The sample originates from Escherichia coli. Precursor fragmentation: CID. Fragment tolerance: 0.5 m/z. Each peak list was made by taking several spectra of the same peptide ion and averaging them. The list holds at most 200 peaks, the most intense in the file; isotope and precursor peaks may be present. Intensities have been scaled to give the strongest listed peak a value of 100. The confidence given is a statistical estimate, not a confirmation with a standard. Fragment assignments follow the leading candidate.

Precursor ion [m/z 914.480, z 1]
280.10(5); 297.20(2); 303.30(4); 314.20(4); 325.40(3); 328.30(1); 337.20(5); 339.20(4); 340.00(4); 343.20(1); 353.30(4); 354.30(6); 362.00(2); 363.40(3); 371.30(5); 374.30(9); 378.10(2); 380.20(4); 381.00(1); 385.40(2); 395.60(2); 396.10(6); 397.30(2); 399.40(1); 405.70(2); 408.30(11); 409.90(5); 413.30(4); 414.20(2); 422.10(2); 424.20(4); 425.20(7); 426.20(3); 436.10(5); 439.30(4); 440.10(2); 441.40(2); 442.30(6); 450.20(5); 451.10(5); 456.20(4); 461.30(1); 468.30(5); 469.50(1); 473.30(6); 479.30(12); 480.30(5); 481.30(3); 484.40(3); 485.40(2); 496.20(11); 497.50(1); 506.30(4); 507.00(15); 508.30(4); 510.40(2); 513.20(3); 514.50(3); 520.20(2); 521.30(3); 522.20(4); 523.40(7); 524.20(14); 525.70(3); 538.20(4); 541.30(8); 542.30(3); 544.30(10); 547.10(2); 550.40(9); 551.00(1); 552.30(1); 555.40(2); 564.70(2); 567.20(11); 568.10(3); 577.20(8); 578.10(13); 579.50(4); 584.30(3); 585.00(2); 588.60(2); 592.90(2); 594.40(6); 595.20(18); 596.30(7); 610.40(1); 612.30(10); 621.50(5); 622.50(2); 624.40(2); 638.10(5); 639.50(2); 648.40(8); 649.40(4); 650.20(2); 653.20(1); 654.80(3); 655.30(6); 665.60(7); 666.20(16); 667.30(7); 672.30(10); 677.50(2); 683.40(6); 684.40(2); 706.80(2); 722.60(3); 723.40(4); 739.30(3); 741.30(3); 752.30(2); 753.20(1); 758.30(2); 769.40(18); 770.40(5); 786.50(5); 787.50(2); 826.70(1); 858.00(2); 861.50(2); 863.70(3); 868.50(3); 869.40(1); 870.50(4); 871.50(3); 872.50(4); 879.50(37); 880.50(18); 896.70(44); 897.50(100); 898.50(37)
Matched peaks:
- 374.30: y4
- 544.30: y6
- 612.30: b7
- 672.30: y7
- 769.40: y8-17
- 770.40: y8-17 iso1
- 897.50: precursor-17
Ranked matches:
1) GANQAVAAGR (confidence 99%)
Modifications: none | Chemical formula: C36H63N15O13 | Explained intensity: 20% | Bond coverage: 4 of 9 | Protein's organism: Escherichia coli